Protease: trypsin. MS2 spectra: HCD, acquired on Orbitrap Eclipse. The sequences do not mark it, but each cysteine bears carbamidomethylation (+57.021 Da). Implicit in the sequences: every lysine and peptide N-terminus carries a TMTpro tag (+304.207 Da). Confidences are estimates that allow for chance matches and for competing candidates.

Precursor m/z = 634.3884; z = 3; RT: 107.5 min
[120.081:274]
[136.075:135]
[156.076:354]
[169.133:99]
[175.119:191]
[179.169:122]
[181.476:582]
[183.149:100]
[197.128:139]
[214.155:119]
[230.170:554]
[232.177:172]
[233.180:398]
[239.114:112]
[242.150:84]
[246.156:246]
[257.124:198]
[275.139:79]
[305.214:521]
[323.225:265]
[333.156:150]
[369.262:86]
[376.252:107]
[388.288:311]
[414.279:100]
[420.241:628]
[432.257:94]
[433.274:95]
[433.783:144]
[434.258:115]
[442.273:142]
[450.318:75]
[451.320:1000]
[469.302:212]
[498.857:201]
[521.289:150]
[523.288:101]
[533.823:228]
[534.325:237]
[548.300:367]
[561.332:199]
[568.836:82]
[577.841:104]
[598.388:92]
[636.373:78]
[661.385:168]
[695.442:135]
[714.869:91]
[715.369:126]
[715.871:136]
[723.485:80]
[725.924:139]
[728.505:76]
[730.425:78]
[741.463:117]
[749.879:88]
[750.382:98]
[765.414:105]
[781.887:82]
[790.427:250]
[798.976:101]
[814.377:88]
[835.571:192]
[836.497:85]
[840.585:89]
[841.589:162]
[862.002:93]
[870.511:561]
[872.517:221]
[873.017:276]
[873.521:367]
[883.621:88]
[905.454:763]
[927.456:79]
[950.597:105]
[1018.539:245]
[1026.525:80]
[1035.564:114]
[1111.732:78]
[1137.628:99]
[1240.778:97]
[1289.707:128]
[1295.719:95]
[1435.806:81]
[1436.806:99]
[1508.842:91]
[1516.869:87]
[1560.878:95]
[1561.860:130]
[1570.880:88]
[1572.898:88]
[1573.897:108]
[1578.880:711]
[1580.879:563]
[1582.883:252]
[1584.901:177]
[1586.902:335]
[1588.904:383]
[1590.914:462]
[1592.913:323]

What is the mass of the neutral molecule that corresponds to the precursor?
It comes to 1900.143 Da, via (m/z − 1.00728) × 3.

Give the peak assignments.
451.320 [y1]; 883.621 [y2]; 498.857 [y3^2]; 1111.732 [y4]; 1240.778 [y5]; 741.463 [y7^2]; 420.241 [b1]; 548.300 [b2]; 661.385 [b3]; 790.427 [b4]; 905.454 [b5]; 1018.539 [b6]; 725.924 [b7^2]; 305.214 [whole tag]

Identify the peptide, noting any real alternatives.
#1 DQLEDLKK | almost certain

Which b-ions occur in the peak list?
b1, b2, b3, b4, b5, b6 and b7.

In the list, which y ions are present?
y1, y2, y3, y4, y5 and y7.